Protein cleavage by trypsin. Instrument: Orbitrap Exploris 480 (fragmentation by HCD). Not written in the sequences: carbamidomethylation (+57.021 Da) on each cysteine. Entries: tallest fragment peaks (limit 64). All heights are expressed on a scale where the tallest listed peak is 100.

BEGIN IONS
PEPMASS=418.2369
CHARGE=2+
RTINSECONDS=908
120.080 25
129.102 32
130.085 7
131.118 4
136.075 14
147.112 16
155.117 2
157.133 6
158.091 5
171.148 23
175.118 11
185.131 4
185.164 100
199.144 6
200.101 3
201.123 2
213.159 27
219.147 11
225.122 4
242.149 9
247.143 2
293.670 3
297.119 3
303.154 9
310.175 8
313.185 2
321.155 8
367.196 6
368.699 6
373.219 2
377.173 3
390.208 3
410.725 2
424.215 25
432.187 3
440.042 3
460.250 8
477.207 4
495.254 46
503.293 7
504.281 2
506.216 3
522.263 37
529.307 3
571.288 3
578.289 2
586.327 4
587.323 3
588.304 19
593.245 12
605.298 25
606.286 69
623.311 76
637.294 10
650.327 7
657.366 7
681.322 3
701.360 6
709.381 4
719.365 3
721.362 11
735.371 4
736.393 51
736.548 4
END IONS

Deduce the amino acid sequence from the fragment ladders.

Charge 2+ and m/z 418.2369 put the neutral mass of the precursor at 834.459 Da.

With water plus a proton (19.018) as the starting point, the y ladder from the C-terminus reads:
y1 147.112: +128.094 = K
y2 310.175: +163.063 = Y
y3 367.196: +57.021 = G
y4 424.215: +57.019 = G
y5 495.254: +71.039 = A
y6 623.311: +128.057 = Q
y7 736.393: +113.082 = L/I
Spacing between the final y ion and MH+: 99.07 = V

It matches VLQAGGYK, which is 834.460 Da by calculation. Caveat: nothing in these steps tells L from I.

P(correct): 99%
Annotated peaks: 147.112: y1 +K | 310.175: y2 +Y | 367.196: y3 +G | 424.215: y4 +G | 495.254: y5 +A | 623.311: y6 +Q | 736.393: y7 +L | 368.699: y7++ | 213.159: b2 +VL | 129.102: y1-H2O | 130.085: y1-NH3 | 606.286: y6-NH3 | 719.365: y7-NH3 | 185.164: a2 | 200.101: internal QA | 242.149: internal LQ | 313.185: internal LQA | 136.075: Y immonium